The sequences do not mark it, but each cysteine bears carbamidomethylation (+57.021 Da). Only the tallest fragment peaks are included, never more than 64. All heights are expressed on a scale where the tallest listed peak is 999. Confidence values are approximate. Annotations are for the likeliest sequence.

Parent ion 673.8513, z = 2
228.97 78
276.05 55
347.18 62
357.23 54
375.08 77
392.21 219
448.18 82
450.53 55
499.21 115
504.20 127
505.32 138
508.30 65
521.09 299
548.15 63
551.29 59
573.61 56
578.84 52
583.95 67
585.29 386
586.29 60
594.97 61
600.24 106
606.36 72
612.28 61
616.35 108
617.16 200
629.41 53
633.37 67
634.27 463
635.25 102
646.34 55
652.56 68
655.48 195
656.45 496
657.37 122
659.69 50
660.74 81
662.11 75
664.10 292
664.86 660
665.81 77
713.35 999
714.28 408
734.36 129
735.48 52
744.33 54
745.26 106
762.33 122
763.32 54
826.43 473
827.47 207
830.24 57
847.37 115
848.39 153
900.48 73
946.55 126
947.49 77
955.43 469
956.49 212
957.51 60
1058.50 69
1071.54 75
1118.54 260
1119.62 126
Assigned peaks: 276.05 is y2 +EK, 585.29 is y5 +PVI, 656.45 is y6 +A, 713.35 is y7 +G, 357.23 is y7^2, 826.43 is y8 +L, 955.43 is y9 +E, 1118.54 is y10 +Y, 228.97 is b2 +NN, 392.21 is b3 +Y, 521.09 is b4 +E, 634.27 is b5 +L, 762.33 is b7 +GA, 1071.54 is b10 +PVI, 375.08 is b3-17, 504.20 is b4-17, 616.35 is b5-18, 617.16 is b5-17, 744.33 is b7-18, 745.26 is b7-17, 606.36 is a5, 664.86 is precursor-18^2, 586.29 is y5+i, 635.25 is b5+i, 657.37 is y6+i, 714.28 is y7+i, 763.32 is b7+i, 827.47 is y8+i, 956.49 is y9+i, 1119.62 is y10+i
Likeliest peptide: NNYELGAPVIEK 99%
PTMs: none | Elemental formula: C60H95N15O20 | Calculated monoisotopic mass: 1345.6878 Da | Precursor error: +0.2 ppm | Matched intensity: 71% | Bond coverage: 7 of 11 | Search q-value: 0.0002 | Neutral mass: 1345.688 Da | Residues whose order the peaks leave open: P8-I10, E11-K12

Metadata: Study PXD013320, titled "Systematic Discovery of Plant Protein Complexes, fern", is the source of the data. In terms of species, the sample is from Ceratopteris richardii. Conditions of this sample: run type: fraction series; material: frond extract; extract: native extract, size exclusion chromatography. Enzyme: trypsin. Source instrument: Orbitrap Fusion. Expect fragment mass errors of up to 0.5 m/z.